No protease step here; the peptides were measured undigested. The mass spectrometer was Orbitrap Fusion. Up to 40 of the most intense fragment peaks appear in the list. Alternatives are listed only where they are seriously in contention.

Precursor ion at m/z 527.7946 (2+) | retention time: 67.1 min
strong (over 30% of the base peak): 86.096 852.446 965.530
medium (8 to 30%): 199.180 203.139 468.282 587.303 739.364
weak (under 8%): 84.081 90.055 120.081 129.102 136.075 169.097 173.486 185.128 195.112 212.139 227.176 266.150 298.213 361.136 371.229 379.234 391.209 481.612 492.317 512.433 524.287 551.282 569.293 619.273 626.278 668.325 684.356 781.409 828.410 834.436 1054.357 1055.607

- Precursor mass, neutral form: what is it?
  Computed: 1053.575 Da. Method: (m/z − 1.00728) × 2.

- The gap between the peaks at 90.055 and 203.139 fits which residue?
  The gap is 113.084, which matches leucine or isoleucine (L/I), residue mass 113.084.

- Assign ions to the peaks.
  90.055 = y1, 203.139 = y2, 371.229 = y4, 468.282 = y5, 828.410 = y9, 227.176 = b2, 298.213 = b3, 587.303 = b6, 684.356 = b7, 781.409 = b8, 852.446 = b9, 965.530 = b10, 185.128 = y2-H2O, 739.364 = y8-H2O, 569.293 = b6-H2O, 834.436 = b9-H2O, 199.180 = a2, 169.097 = int PA, 195.112 = int PP, 266.150 = int PPA, 361.136 = int ASSD, 379.234 = int PPAL, 86.096 = imm(L/I)

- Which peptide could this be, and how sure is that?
  - LLASSDPPALA [0.99]

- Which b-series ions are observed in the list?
  b2, b3, b6, b7, b8, b9 and b10.

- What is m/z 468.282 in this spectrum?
  You are looking at y5 at m/z 468.282, which corresponds to the last 5 residues (PPALA), charge 1+.

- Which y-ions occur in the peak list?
  y1, y2, y4, y5 and y9.

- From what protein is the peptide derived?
  Amino acid transporter heavy chain SLC3A2 (SLC3A2, P08195), residues 82 to 92.